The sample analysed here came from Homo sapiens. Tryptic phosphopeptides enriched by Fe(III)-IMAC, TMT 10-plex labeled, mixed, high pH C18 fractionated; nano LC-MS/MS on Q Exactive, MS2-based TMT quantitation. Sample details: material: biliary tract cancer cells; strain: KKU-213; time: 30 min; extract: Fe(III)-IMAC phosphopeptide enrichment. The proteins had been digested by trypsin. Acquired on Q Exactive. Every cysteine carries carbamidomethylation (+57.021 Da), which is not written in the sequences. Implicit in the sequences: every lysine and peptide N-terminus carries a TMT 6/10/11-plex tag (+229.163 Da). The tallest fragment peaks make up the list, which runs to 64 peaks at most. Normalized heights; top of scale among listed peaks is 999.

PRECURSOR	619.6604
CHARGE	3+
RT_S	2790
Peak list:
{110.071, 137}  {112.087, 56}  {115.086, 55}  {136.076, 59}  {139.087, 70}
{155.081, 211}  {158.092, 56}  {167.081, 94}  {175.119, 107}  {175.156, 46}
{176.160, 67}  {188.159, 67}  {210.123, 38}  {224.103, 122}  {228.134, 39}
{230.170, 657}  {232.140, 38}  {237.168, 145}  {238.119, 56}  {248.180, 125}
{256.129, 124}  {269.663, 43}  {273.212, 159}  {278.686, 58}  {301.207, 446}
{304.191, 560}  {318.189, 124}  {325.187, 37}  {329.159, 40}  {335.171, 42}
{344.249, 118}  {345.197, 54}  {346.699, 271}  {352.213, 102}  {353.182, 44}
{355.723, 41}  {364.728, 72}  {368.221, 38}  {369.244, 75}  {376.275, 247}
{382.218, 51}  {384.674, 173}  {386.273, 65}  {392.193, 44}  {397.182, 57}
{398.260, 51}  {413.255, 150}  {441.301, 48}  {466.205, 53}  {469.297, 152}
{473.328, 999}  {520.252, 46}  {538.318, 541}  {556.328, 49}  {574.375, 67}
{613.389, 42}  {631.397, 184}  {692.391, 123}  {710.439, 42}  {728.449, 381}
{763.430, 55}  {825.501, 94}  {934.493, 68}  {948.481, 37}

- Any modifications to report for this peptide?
  Yes, the following: phosphorylation on S4.

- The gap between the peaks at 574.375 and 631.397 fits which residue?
  The spacing comes out at 57.022. That corresponds to glycine (G), residue mass 57.021.

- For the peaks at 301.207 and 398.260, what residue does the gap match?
  With a residue mass of 97.053, proline (P) matches the gap of 97.053.

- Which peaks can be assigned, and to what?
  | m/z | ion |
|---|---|
| 376.28 | y1 +K |
| 473.33 | y2 +P |
| 237.17 | y2²⁺ |
| 574.38 | y3 +T |
| 631.40 | y4 +G |
| 728.45 | y5 +P |
| 364.73 | y5²⁺ |
| 825.50 | y6 +P |
| 413.26 | y6²⁺ |
| 301.21 | b1 +A |
| 398.26 | b2 +P |
| 469.30 | b3 +A |
| 278.69 | y3-H2O²⁺ |
| 613.39 | y4-H2O |
| 710.44 | y5-H2O |
| 355.72 | y5-H2O²⁺ |
| 538.32 | b4-H3PO4 |
| 692.39 | b6-H3PO4 |
| 763.43 | b7-H3PO4 |
| 934.49 | b9-H3PO4 |
| 273.21 | a1 |
| 441.30 | a3 |
| 155.08 | internal-PG |
| 238.12 | internal-PGT-H2O |
| 256.13 | internal-PGT |
| 353.18 | internal-PPGT |
| 397.18 | internal-PGAGN |
| 230.17 | whole tag |

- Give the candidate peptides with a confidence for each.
  APAS[Phospho]PGAGNPPGTPK, probability 99%